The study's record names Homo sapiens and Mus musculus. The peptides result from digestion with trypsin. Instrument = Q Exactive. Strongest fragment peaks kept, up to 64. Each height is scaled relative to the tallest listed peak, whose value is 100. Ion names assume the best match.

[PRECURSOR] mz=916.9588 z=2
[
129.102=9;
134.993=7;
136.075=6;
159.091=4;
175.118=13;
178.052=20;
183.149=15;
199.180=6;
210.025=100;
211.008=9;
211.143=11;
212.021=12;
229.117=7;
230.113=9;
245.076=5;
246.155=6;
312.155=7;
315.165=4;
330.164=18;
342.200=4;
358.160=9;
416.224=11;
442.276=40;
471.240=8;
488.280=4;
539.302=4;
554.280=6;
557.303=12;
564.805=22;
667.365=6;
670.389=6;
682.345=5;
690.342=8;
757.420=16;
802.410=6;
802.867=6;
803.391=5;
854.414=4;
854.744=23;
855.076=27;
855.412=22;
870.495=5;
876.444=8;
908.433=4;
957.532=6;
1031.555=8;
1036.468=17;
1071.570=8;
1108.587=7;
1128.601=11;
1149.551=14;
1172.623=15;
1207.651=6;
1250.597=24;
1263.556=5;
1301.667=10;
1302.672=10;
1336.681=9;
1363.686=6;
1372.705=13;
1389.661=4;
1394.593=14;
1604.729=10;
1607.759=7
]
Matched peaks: 175.118 [y1], 229.117 [b2], 312.155 [b3-H2O], 315.165 [internal-NSI], 330.164 [b3], 442.276 [y4], 557.303 [y5], 670.389 [y6], 757.420 [y7], 870.495 [y8], 908.433 [prec-NH3++], 957.532 [y9], 1071.570 [y10], 1172.623 [y11], 1301.667 [y12], 1302.672 [y12 13C], 1372.705 [y13]
First choice: LDTMAETNSISLN[Deamidated]GPLR - 0.99
Calculated mass: 1831.8986 Da; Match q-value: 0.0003; Protein match: Sperm-associated antigen 5 (SPAG5, Q96R06); Species: Homo sapiens; Precursor neutral mass: 1831.903 Da; Residues the ladder does not order: L1-D2, G14-L16